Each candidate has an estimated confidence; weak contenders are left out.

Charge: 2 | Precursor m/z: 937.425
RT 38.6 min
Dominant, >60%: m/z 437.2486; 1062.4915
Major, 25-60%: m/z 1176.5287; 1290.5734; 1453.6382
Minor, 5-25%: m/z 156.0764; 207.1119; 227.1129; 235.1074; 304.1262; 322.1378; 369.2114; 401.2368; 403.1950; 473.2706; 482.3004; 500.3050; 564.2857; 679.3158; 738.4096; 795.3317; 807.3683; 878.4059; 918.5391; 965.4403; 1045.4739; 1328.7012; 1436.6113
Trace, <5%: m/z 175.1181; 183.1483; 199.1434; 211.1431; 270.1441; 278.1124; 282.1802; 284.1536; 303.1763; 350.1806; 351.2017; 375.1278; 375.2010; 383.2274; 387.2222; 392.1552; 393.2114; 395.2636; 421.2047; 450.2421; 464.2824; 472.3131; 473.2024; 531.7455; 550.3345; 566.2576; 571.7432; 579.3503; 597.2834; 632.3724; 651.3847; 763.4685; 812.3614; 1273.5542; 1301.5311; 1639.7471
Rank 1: SFSVYNNPSAQDNFQR
Certainty: near certain, 99%
Mods: none; Formula: C81H116N24O28; Backbone bonds with an ion: 14 of 15; Measured neutral mass: 1872.835 Da; Order taken from the database: S1-F2
Fragment annotation: y(9) = 1062.4915 | y(12) = 1453.6382 | y(11) = 1290.5734 | y(10) = 1176.5287 | b(3)-H2O = 304.1262 | y(4) = 564.2857 | y(6) = 807.3683 | b(4)-H2O = 403.1950 | y(7) = 878.4059 | b(3) = 322.1378 | a(2) = 207.1119 | b(2) = 235.1074 | y(8) = 965.4403 | y(5) = 679.3158 | y(9)-NH3 = 1045.4739 | y(12)-NH3 = 1436.6113 | b(7)-NH3 = 795.3317 | y(1) = 175.1181 | y(11)-NH3 = 1273.5542 | y(2) = 303.1763 | internal-YN = 278.1124 | y(3) = 450.2421 | b(7) = 812.3614 | b(4) = 421.2047 | y(14) = 1639.7471 | y(9)++ = 531.7455 | internal-YNN = 392.1552 | b(5)-H2O = 566.2576 | a(4) = 393.2114

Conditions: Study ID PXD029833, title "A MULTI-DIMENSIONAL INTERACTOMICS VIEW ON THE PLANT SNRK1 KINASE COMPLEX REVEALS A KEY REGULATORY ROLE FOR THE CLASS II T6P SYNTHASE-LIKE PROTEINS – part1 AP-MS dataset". The sample analysed here came from Arabidopsis thaliana. Digest: trypsin.